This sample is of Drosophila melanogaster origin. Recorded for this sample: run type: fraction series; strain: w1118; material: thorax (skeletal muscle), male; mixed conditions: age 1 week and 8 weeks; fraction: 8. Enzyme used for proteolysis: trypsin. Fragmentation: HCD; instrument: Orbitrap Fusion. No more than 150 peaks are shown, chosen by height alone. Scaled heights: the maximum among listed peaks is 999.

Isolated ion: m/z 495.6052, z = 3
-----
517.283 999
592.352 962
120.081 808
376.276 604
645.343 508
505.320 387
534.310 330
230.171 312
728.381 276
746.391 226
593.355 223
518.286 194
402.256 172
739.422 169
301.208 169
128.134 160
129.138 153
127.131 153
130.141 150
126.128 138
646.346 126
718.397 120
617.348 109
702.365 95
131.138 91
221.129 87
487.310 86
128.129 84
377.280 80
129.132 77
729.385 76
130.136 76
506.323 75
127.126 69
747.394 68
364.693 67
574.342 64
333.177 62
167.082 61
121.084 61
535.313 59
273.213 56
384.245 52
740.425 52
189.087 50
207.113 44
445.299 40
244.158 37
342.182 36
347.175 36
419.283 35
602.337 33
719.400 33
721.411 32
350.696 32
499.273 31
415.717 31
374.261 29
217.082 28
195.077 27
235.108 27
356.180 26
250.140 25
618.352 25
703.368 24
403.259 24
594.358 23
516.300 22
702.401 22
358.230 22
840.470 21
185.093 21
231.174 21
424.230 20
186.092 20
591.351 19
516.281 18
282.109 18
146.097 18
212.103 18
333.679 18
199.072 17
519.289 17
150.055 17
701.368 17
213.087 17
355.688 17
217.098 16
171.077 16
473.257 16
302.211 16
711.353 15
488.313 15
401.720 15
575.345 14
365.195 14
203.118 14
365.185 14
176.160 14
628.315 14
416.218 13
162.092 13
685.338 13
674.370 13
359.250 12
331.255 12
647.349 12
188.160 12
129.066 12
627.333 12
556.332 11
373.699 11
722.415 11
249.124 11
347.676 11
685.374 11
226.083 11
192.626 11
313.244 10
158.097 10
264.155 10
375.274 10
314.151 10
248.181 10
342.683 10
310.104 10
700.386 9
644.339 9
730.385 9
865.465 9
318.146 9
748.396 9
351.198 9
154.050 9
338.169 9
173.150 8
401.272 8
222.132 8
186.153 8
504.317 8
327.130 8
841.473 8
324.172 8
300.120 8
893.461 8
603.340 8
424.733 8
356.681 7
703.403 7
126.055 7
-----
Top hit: (+229.16)-ATDQTFSEK(+229.16) [confident]
Modified residues: a TMT 6/10/11-plex tag on the N-terminus and a TMT 6/10/11-plex tag on K9; Mass error: +0.9 ppm; Intensity explained: 83%; Bond coverage: 8 of 8; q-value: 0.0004
Assigned peaks: 120.081 -> imm F | 121.084 -> imm F isotope | 126.128 -> reporter ion | 127.126 -> reporter ion | 127.131 -> reporter ion | 128.129 -> reporter ion | 128.134 -> reporter ion | 129.132 -> reporter ion | 129.138 -> reporter ion | 130.136 -> reporter ion | 130.141 -> reporter ion | 131.138 -> reporter ion | 189.087 -> TD-CO internal | 199.072 -> TD-H2O internal | 207.113 -> FS-CO internal | 217.082 -> TD internal | 217.098 -> FS-H2O internal | 221.129 -> TF-CO internal | 222.132 -> TF-CO internal isotope | 230.171 -> cleaved tag | 231.174 -> cleaved tag isotope | 235.108 -> FS internal | 244.158 -> y2-H2O 2+ | 249.124 -> TF internal | 273.213 -> a1 | 301.208 -> b1 | 302.211 -> b1 isotope | 359.250 -> y1-NH3 | 374.261 -> a2 | 376.276 -> y1 | 377.280 -> y1 isotope | 384.245 -> b2-H2O | 402.256 -> b2 | 403.259 -> b2 isotope | 487.310 -> y2-H2O | 488.313 -> y2-H2O isotope | 499.273 -> b3-H2O | 505.320 -> y2 | 506.323 -> y2 isotope | 517.283 -> b3 | 518.286 -> b3 isotope | 519.289 -> b3 2nd isotope | 574.342 -> y3-H2O | 575.345 -> y3-H2O isotope | 592.352 -> y3 | 593.355 -> y3 isotope | 594.358 -> y3 2nd isotope | 617.348 -> a4 | 618.352 -> a4 isotope | 627.333 -> b4-H2O | 628.315 -> b4-NH3 | 645.343 -> b4 | 646.346 -> b4 isotope | 647.349 -> b4 2nd isotope | 718.397 -> a5 | 719.400 -> a5 isotope | 721.411 -> y4-H2O | 722.415 -> y4-H2O isotope | 728.381 -> b5-H2O | 729.385 -> b5-H2O isotope | 730.385 -> b5-H2O 2nd isotope | 739.422 -> y4 | 740.425 -> y4 isotope | 746.391 -> b5 | 747.394 -> b5 isotope | 748.396 -> b5 2nd isotope | 840.470 -> y5 | 841.473 -> y5 isotope | 865.465 -> a6 | 893.461 -> b6